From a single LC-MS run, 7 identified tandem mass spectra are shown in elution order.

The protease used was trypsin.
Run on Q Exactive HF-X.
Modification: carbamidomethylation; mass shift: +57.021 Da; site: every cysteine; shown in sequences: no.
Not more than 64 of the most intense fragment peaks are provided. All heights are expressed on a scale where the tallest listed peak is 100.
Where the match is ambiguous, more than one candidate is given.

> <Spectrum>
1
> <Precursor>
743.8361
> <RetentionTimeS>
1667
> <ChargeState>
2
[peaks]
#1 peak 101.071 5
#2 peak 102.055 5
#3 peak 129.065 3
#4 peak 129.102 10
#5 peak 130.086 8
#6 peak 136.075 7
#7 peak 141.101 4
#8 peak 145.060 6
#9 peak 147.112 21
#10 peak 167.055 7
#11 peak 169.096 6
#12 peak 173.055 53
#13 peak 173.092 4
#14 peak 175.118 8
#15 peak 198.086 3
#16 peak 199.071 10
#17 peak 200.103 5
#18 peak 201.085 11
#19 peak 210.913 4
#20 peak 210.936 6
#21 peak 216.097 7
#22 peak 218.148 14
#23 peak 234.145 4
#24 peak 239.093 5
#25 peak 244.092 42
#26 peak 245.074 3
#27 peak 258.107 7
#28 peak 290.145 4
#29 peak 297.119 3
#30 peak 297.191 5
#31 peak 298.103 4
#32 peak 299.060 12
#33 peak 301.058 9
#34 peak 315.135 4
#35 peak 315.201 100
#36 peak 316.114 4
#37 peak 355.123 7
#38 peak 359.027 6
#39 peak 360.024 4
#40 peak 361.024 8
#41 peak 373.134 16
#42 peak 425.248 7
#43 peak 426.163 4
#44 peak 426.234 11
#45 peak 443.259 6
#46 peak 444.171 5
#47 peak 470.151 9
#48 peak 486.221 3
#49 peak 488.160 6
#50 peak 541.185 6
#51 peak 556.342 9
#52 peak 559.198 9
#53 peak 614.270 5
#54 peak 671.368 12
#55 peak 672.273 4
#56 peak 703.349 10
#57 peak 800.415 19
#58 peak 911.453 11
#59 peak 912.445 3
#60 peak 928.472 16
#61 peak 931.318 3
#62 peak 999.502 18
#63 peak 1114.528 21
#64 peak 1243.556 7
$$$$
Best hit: DGAEDAQEDLQPAK
Probability: 99%
Next best: none
Mods: none
Fragment matches:
101.071  imm Q
102.055  imm E
129.065  internal GA
129.102  y1-H2O
130.086  y1-NH3
141.101  internal PA-CO
145.060  a2
147.112  y1
169.096  internal PA
173.055  b2
173.092  internal AE-CO
200.103  internal AQ
201.085  internal AE
216.097  a3
218.148  y2
244.092  b3
245.074  internal ED
258.107  internal QE
297.191  y3-H2O
298.103  internal AED-H2O
315.201  y3
316.114  internal AED
355.123  b4-H2O
373.134  b4
425.248  y4-H2O
426.234  y4-NH3
443.259  y4
444.171  internal EDAQ
470.151  b5-H2O
486.221  internal QEDL
488.160  b5
541.185  b6-H2O
556.342  y5
559.198  b6
671.368  y6
800.415  y7
928.472  y8
931.318  b9
999.502  y9
1114.528  y10

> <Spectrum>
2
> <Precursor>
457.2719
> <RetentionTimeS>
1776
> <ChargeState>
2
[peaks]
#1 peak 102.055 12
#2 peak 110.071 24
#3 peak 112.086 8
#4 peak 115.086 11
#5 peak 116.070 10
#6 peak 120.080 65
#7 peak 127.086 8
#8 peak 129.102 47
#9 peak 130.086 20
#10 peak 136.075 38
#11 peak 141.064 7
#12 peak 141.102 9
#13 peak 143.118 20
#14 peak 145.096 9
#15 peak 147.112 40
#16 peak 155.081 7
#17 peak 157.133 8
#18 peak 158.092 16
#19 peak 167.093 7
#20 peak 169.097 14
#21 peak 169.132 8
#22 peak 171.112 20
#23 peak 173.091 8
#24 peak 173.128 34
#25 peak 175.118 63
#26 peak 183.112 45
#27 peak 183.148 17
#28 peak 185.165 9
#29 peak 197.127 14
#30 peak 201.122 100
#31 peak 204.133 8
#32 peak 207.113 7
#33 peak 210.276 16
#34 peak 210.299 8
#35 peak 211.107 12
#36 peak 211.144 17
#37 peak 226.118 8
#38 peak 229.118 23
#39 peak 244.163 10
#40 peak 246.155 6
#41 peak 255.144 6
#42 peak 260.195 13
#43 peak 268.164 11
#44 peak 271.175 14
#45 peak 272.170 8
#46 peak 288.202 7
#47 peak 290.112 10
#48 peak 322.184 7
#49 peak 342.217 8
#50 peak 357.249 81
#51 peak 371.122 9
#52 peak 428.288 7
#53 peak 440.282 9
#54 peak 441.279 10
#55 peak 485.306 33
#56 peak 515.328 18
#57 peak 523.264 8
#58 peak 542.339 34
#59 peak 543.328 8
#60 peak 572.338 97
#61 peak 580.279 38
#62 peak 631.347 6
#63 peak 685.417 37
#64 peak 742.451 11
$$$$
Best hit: EVISGAPLK
Probability: 99%
Next best: none
Mods: none
Fragment matches:
102.055  a1
129.102  y1-H2O
130.086  y1-NH3
147.112  y1
201.122  a2
211.107  b2-H2O
226.118  internal GAP
229.118  b2
260.195  y2
357.249  y3
428.288  y4
485.306  y5
572.338  y6
685.417  y7

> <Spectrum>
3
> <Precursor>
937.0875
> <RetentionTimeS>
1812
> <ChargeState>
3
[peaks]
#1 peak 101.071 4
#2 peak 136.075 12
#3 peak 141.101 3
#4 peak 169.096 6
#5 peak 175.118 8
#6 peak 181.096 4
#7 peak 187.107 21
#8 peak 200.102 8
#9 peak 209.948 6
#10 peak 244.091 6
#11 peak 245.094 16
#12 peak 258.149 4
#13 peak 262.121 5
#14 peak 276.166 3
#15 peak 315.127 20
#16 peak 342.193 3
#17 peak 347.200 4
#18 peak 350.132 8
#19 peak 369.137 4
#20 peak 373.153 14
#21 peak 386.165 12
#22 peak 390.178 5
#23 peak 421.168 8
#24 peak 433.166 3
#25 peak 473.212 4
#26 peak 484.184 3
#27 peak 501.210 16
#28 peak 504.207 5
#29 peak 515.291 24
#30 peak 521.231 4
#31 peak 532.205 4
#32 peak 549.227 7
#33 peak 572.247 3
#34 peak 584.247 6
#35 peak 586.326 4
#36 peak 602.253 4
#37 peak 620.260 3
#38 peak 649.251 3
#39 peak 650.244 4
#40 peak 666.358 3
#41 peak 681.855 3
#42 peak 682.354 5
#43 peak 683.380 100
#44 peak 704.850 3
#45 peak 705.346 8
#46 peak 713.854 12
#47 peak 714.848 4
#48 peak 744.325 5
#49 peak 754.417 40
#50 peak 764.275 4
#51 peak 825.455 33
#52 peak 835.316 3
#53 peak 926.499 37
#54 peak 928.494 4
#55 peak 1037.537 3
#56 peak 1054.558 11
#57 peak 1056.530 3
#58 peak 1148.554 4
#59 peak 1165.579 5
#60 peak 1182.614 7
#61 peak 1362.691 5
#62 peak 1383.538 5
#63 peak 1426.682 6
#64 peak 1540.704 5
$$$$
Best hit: AQDAYADGYQDNAPM(+15.99)QQTAAPAPAATR
Probability: 99%
Next best: none
Mods: oxidation on M15
Fragment matches:
101.071  imm Q
136.075  imm Y
141.101  internal AP-CO
169.096  internal AP
175.118  y1
200.102  b2
244.091  internal QD
245.094  internal PM(+15.99)
258.149  y5(2+)
276.166  y2
315.127  b3
342.193  y7(2+)
347.200  y3
350.132  internal DAY
369.137  b4-NH3
373.153  internal PM(+15.99)Q
386.165  b4
421.168  internal DAYA
501.210  internal PM(+15.99)QQ
515.291  y5
521.231  a5
532.205  b5-NH3
549.227  b5
586.326  y6
602.253  b6-H2O
620.260  b6
666.358  y7-NH3
681.855  y14-CH4SO(2+)
682.354  y14-CH4SO(2+) M+1
683.380  y7
704.850  y14-H2O(2+)
705.346  y14-NH3(2+)
713.854  y14(2+)
754.417  y8
825.455  y9
926.499  y10
1037.537  y11-NH3
1054.558  y11
1165.579  y12-NH3
1182.614  y12
1383.538  b13

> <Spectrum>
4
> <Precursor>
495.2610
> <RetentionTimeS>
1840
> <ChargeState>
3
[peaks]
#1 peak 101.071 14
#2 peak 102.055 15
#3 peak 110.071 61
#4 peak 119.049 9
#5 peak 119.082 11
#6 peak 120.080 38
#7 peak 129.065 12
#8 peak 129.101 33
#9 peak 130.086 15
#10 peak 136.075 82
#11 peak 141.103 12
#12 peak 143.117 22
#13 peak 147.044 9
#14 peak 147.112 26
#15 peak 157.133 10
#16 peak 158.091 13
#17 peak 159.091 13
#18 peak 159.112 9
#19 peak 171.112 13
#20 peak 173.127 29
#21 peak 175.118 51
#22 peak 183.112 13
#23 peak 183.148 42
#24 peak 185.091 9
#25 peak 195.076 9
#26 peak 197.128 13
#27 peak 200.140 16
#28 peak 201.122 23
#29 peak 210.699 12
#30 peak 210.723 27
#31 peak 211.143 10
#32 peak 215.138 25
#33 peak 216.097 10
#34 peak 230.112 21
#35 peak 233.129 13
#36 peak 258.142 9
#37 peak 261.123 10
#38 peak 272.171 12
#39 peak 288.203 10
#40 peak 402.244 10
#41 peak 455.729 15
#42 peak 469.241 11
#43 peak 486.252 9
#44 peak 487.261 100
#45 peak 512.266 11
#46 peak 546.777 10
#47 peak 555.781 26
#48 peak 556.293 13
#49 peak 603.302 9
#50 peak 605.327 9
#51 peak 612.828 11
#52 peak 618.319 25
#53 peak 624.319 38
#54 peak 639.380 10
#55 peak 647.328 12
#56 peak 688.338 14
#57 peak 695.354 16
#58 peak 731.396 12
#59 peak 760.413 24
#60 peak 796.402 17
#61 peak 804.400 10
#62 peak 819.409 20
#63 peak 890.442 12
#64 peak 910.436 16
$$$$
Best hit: YPLSLNTAHPTNR
Probability: 99%
Next best: none
Mods: none
Fragment matches:
110.071  imm H
136.075  imm Y
158.091  y1-NH3
175.118  y1
233.129  a2
261.123  b2
455.729  y8(2+)
487.261  y4
512.266  y9(2+)
546.777  y10-H2O(2+)
555.781  y10(2+)
624.319  y5
695.354  y6
796.402  y7
910.436  y8

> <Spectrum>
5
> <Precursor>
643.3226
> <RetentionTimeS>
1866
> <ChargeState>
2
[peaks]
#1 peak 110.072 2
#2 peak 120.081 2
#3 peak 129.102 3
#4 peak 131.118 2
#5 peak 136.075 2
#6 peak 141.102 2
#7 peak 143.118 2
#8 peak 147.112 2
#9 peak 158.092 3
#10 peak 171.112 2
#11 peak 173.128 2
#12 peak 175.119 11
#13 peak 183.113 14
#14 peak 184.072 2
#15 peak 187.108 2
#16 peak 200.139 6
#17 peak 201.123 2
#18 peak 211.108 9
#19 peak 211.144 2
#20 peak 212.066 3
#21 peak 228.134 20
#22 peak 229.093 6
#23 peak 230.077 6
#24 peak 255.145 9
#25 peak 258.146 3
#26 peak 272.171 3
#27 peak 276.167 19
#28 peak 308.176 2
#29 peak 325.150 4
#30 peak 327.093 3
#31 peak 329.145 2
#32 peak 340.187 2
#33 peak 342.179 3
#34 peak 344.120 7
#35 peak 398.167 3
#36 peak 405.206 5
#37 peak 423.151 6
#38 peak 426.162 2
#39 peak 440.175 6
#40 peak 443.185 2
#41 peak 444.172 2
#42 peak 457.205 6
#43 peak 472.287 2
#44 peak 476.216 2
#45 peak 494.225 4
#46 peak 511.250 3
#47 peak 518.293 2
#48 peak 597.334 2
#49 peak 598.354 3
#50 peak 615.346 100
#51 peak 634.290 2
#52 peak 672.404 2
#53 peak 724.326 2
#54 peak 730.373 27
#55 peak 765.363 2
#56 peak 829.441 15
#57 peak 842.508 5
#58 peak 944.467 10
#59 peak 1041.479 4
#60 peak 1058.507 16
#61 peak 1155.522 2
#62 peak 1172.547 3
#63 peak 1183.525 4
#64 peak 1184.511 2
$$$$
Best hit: LNNDVDPIETR
Probability: 99%
Next best: none
Mods: none
Fragment matches:
158.092  y1-NH3
175.119  y1
200.139  a2
211.108  b2-NH3
211.144  internal PI
228.134  b2
229.093  internal NN
230.077  internal ND
276.167  y2
308.176  y5(2+)
325.150  b3-NH3
329.145  internal NDV
340.187  internal PIE
342.179  b3
344.120  internal NND
405.206  y3
440.175  b4-NH3
443.185  internal NNDV
444.172  internal NDVD
457.205  b4
518.293  y4
597.334  y5-H2O
615.346  y5
730.373  y6
829.441  y7
944.467  y8
1041.479  y9-NH3
1058.507  y9
1155.522  y10-NH3
1172.547  y10

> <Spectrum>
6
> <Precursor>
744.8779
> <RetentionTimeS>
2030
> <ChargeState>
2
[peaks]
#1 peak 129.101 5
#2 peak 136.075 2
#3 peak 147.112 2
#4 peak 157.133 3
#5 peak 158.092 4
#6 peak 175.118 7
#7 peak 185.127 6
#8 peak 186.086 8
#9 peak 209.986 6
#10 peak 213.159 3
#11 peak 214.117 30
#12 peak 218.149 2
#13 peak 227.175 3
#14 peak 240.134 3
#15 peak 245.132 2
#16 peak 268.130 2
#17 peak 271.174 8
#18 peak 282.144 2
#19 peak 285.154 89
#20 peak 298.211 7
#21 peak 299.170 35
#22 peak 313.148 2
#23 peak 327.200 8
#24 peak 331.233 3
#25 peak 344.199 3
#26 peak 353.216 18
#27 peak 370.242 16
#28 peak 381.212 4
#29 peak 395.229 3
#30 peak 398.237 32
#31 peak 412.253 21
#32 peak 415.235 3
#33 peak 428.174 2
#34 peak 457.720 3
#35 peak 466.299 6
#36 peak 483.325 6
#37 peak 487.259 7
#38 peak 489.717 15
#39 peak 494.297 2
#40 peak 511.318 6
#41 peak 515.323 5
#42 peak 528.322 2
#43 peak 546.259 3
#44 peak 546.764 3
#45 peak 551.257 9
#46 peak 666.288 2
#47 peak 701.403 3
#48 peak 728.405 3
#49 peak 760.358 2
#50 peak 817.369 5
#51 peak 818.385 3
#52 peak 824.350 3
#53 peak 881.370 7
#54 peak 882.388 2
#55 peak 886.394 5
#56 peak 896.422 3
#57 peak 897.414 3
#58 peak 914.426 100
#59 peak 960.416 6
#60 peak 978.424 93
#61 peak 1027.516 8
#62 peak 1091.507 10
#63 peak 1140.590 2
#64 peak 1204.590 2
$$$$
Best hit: VNALLPGGTDTAM(+15.99)GR
Probability: 99%
Next best: none
Mods: oxidation on M13
Fragment matches:
157.133  internal AL-CO
158.092  y1-NH3
175.118  y1
185.127  internal AL
186.086  internal NA
214.117  b2
227.175  internal LL
268.130  b3-NH3
285.154  b3
298.211  internal ALL
299.170  internal NAL
313.148  internal PGGT
370.242  a4
381.212  b4-NH3
398.237  b4
412.253  internal NALL
428.174  internal PGGTD
457.720  y10-CH4SO(2+)
483.325  a5
487.259  y5-CH4SO
489.717  y10(2+)
494.297  b5-NH3
511.318  b5
546.259  y11(2+)
546.764  y11(2+) M+1
551.257  y5
666.288  y6
760.358  y8-CH4SO
817.369  y9-CH4SO
824.350  y8
881.370  y9
914.426  y10-CH4SO
960.416  y10-H2O
978.424  y10
1027.516  y11-CH4SO
1091.507  y11
1140.590  y12-CH4SO
1204.590  y12

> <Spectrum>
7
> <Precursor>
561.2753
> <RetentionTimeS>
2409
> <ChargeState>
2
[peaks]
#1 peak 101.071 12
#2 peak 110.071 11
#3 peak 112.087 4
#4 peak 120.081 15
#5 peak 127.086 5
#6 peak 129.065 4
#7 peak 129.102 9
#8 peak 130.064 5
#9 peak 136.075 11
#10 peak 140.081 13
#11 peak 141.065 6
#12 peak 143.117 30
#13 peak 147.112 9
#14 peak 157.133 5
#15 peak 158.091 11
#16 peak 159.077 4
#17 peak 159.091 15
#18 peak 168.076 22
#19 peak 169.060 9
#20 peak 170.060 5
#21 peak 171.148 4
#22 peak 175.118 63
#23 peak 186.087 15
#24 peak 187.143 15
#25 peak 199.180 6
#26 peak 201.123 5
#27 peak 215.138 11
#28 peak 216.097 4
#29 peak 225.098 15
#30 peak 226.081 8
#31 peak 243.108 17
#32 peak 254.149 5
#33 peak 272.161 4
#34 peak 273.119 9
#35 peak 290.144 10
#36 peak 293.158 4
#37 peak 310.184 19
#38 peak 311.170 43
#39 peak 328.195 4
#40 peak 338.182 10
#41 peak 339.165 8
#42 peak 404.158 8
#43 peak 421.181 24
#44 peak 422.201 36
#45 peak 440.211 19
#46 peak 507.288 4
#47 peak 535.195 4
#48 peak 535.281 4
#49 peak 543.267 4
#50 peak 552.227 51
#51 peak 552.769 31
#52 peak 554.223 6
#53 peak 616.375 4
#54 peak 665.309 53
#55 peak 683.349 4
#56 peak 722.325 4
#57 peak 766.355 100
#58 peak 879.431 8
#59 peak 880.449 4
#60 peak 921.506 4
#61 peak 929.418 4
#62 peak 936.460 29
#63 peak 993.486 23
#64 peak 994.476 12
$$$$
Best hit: QGGITLMMDR
Probability: 99%
Next best: none
Mods: none
Fragment matches:
101.071  a1
112.087  imm R-NH3
158.091  a2
168.076  b2-H2O
169.060  b2-NH3
175.118  y1
186.087  b2
187.143  internal IT-CO
215.138  internal IT
225.098  b3-H2O
226.081  b3-NH3
243.108  b3
254.149  internal GIT-H2O
272.161  internal GIT
273.119  y2-NH3
290.144  y2
338.182  b4-H2O
339.165  b4-NH3
404.158  y3-NH3
421.181  y3
440.211  b5-NH3
535.195  y4-NH3
552.227  y4
665.309  y5
683.349  b7-H2O
766.355  y6
879.431  y7
929.418  b9-H2O
936.460  y8
993.486  y9